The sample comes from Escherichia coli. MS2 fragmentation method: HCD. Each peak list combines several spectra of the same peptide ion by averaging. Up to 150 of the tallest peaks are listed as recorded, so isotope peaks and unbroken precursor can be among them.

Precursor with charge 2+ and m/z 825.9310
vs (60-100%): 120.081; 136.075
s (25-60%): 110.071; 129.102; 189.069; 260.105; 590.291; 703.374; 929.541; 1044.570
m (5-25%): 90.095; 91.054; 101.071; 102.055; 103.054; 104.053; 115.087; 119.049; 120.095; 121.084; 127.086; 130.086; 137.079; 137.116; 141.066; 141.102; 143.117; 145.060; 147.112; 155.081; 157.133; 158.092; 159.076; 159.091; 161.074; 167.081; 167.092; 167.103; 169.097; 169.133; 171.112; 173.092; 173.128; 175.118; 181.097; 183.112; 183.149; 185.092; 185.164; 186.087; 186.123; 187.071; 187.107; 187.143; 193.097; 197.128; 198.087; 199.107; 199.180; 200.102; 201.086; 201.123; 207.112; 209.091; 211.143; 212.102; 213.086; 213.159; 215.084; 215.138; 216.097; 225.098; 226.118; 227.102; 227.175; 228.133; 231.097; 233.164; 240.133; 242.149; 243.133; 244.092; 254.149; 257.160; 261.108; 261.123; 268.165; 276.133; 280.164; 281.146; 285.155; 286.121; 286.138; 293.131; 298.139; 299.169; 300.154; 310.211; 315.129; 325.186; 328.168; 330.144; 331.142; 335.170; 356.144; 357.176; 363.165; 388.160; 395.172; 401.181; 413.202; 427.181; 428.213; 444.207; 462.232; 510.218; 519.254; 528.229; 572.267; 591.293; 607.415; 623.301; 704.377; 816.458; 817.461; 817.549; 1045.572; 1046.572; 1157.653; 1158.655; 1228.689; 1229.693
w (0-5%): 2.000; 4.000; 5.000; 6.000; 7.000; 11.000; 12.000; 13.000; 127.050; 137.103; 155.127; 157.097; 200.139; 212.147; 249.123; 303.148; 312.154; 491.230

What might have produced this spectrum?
{"MGAYAIDLLLAGYGGR[+10.0083]": "very high"}

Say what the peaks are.
136.075 imm. Y, 260.105 b3, 189.069 b2, 1044.570 y10, 929.541 y9, 703.374 y7, 590.291 y6, 816.458 y8, 519.254 y5, 1157.653 y11, 1045.572 y10 isotope, 363.165 int GAYA, 1228.689 y12, 300.154 int AID, 104.053 imm. M, 1158.655 y11 isotope, 242.149 y2, 1229.693 y12 isotope, 299.169 y3, 704.377 y7 isotope, 817.461 y8 isotope, 137.079 imm. Y isotope, 462.232 y4, 591.293 y6 isotope, 161.074 a2, 261.108 b3 isotope, 1046.572 y10 2nd isotope

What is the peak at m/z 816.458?
m/z 816.458 is assigned as y8, that is, the last 8 residues (LLAGYGGR), charge 1+.

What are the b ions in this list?
b2 and b3.

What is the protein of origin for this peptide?
ATP-dependent 6-phosphofructokinase isozyme 1 (pfkA, P0A796), residues 268 to 283.

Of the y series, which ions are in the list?
y2, y3, y4, y5, y6, y7, y8, y9, y10, y11 and y12.